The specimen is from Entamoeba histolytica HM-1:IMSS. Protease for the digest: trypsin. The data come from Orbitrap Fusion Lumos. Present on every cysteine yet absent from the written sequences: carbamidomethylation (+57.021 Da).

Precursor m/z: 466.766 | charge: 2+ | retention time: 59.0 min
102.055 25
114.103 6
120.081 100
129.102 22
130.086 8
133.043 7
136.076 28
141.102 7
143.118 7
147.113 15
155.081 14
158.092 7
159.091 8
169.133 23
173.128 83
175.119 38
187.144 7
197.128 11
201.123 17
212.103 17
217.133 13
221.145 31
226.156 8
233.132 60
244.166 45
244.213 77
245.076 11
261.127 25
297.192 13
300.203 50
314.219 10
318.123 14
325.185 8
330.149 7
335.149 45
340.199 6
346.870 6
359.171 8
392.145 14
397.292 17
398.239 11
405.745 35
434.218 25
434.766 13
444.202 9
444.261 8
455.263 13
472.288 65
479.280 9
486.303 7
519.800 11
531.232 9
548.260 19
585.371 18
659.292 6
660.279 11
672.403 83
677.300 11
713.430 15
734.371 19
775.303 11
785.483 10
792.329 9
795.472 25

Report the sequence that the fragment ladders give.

Precursor m/z 466.766, charge 2+, neutral mass 931.517 Da.

y series (read from the C-terminus; start 19.018, water plus a proton):
y1 175.119: +156.101 = R
y 472.288: +297.169 = unidentified residues
y 585.371: +113.083 = L/I
y 672.403: +87.032 = S
y 785.483: +113.080 = L/I
From the final y ion to the whole peptide (MH+): 147.04 = M(+15.99)

That gives M(ox)LSL{297.169}R; these steps do not settle the rest. L is written for L/I.

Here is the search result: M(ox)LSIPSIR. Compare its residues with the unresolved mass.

PSI weighs 297.169, for the gap of 297.169.
The peptide's calculated mass is 931.516 Da.

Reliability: 0.99
Fragment assignments: y1 at 175.119, y4 at 472.288, y5 at 585.371, y6 at 672.403, y7 at 785.483, b2 at 261.127, y1-NH3 at 158.092, y4-NH3 at 455.263, b2-CH4SO at 197.128, b3-H2O at 330.149, a2 at 233.132, precursor-CH4SO++ at 434.766